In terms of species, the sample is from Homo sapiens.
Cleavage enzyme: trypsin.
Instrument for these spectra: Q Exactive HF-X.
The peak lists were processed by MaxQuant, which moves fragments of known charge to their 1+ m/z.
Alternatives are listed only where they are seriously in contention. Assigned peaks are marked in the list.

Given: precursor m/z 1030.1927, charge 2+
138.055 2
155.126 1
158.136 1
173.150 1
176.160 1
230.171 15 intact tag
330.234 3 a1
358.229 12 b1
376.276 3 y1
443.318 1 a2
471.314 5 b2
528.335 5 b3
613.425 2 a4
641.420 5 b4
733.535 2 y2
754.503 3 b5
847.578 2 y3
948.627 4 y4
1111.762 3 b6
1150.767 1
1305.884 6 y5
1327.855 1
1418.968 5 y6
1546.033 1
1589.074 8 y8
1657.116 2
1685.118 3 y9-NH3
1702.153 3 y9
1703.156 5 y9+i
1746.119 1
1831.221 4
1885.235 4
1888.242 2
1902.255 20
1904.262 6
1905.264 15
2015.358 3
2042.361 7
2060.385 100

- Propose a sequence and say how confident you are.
  1) (tmt)-QIGIIK(tmt)TNK(tmt)K(tmt) | 0.99